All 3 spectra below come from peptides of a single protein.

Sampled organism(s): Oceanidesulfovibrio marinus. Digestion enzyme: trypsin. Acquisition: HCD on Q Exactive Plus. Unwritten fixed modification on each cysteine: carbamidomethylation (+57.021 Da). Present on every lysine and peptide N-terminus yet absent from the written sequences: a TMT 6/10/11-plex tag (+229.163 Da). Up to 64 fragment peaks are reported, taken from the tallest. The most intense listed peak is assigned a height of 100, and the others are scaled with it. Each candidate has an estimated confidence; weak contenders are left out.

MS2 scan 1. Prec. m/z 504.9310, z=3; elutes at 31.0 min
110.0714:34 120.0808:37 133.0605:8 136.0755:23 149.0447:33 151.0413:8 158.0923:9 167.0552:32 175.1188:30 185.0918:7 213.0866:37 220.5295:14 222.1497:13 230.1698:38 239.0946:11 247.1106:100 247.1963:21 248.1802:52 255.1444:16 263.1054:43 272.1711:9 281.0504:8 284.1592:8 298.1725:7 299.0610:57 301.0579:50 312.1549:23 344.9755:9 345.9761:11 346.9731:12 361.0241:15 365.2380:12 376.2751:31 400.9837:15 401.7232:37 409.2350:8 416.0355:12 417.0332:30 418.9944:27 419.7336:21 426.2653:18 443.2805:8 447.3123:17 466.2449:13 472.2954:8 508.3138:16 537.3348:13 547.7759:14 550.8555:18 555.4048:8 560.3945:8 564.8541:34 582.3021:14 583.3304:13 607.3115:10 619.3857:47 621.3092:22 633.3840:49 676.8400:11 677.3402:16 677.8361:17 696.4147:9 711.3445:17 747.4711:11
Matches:
* GRPFDEYFPR	0.99
Fragment annotation: 175.1188 = y1+; 272.1711 = y2+; 582.3021 = y4+; 711.3445 = y5+; 222.1497 = b2++; 401.7232 = b5++; 466.2449 = b6++; 547.7759 = b7++; 621.3092 = b8++; 158.0923 = y1-NH3+; 255.1444 = y2-NH3+; 426.2653 = b2-NH3+; 120.0808 = F immonium; 136.0755 = Y immonium; 230.1698 = tag ion

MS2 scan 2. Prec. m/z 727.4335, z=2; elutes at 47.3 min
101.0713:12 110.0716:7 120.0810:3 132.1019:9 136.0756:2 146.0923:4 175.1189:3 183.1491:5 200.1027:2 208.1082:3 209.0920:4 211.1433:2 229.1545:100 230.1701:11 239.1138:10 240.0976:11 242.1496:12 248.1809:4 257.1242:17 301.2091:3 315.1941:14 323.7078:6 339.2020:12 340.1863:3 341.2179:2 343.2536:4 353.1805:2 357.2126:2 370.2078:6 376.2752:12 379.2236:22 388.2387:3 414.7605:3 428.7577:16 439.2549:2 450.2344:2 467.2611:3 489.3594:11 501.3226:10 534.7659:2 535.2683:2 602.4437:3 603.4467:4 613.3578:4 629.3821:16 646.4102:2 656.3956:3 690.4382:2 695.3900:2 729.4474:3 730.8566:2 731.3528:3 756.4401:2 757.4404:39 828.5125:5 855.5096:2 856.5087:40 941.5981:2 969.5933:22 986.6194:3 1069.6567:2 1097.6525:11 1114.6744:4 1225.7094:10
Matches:
* ASLQQVIQQPL	0.99
Fragment annotation: 132.1019 = y1+; 229.1545 = y2+; 357.2126 = y3+; 301.2091 = b1+; 388.2387 = b2+; 501.3226 = b3+; 629.3821 = b4+; 757.4404 = b5+; 856.5087 = b6+; 969.5933 = b7+; 1097.6525 = b8+; 1225.7094 = b9+; 211.1433 = y2-H2O+; 339.2020 = y3-H2O+; 340.1863 = y3-NH3+; 467.2611 = y4-H2O+; 729.4474 = a5+; 828.5125 = a6+; 941.5981 = a7+; 1069.6567 = a8+; 242.1496 = int LQ; 257.1242 = int QQ; 341.2179 = int QVI; 370.2078 = int LQQ; 101.0713 = Q immonium; 230.1701 = tag ion

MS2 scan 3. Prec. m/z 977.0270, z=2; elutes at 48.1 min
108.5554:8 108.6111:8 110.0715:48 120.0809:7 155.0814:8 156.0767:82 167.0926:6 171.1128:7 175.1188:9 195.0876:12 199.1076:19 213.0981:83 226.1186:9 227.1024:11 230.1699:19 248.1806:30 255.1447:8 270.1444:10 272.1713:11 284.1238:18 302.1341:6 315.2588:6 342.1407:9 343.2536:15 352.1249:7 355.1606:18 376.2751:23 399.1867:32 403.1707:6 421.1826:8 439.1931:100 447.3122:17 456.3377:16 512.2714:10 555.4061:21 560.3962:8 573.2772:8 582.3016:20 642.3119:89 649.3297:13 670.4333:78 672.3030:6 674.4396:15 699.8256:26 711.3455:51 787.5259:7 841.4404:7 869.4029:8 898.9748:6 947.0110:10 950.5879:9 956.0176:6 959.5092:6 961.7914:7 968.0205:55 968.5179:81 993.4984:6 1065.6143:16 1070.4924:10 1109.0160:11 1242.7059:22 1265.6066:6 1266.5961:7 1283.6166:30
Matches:
* ILVN(+0.98)GRPFDEYFPR	0.99
Fragment annotation: 175.1188 = y1+; 272.1713 = y2+; 582.3016 = y4+; 711.3455 = y5+; 1070.4924 = y8+; 1283.6166 = y10+; 642.3119 = y10++; 699.8256 = y11++; 343.2536 = b1+; 456.3377 = b2+; 555.4061 = b3+; 670.4333 = b4+; 1242.7059 = b9+; 841.4404 = b12++; 255.1447 = y2-NH3+; 1265.6066 = y10-H2O+; 1266.5961 = y10-NH3+; 315.2588 = a1+; 968.0205 = p-H2O++; 968.5179 = p-NH3++; 120.0809 = F immonium; 230.1699 = tag ion

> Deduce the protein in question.
Small ribosomal subunit protein uS9 (rpsI, A0A6P1ZQ56).

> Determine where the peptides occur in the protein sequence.
ILVNGRPFDEYFPR (28-41), GRPFDEYFPR (32-41), ASLQQVIQQPL (42-52).

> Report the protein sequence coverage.
25 of 130 amino acid residues (19%).